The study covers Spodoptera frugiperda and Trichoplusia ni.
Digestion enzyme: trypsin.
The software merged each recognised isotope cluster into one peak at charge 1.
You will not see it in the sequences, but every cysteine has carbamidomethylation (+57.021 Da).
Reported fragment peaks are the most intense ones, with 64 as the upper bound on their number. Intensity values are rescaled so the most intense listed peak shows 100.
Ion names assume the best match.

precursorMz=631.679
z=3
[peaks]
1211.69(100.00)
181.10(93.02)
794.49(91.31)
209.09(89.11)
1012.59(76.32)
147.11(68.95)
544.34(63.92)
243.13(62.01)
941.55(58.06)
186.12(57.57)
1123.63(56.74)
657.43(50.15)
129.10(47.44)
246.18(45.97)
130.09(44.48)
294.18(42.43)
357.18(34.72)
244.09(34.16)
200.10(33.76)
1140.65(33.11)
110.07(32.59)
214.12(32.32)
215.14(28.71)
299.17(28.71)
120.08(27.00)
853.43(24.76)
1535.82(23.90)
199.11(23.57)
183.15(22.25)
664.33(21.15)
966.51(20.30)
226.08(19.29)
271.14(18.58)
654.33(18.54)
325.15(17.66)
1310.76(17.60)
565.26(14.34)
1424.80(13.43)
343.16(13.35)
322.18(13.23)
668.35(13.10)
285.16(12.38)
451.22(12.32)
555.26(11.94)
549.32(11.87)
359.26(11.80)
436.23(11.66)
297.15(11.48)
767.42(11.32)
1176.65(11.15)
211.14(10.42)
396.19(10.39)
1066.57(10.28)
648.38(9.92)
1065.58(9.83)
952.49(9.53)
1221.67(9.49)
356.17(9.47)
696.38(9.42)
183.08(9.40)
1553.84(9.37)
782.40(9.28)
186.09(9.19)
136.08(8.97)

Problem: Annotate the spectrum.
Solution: 110.07 is immonium H | 120.08 is immonium F | 129.10 is y1-H2O+ | 130.09 is y1-NH3+ | 147.11 is y1+ | 183.15 is int. PL-CO | 186.09 is int. GQ | 186.12 is int. NV-CO | 199.11 is a2+ | 200.10 is int. AQ | 209.09 is b2-H2O+ | 211.14 is int. PL | 214.12 is int. NV | 215.14 is int. LE-CO | 226.08 is int. EN-H2O | 243.13 is int. LE | 244.09 is int. EN | 246.18 is y2+ | 271.14 is int. AQA | 299.17 is int. VAQ | 322.18 is b3-H2O+ | 325.15 is int. ENV-H2O | 343.16 is int. ENV | 356.17 is int. AFH | 357.18 is int. LEN | 359.26 is y3+ | 436.23 is int. HIGQ | 451.22 is b4-H2O+ | 544.34 is y5+ | 565.26 is b5-H2O+ | 657.43 is y6+ | 664.33 is b6-H2O+ | 794.49 is y7+ | 941.55 is y8+ | 1012.59 is y9+ | 1123.63 is y10-NH3+ | 1140.65 is y10+ | 1211.69 is y11+ | 1310.76 is y12+ | 1424.80 is y13+ | 1535.82 is y14-H2O+ | 1553.84 is y14+

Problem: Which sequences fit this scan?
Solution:
  EPLENVAQAFHIGQIVK [99%]

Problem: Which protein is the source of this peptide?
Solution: rRNA biogenesis protein RRP5 (LOC118275397, A0A9R0EQE5, Spodoptera frugiperda), residues 567 to 583; the same sequence is also encoded elsewhere (other genes: 1).

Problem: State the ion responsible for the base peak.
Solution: The identity of the m/z 1211.69 peak is y11+: the last 11 residues (AQAFHIGQIVK), charge 1+.

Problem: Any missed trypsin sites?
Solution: The peptide contains none.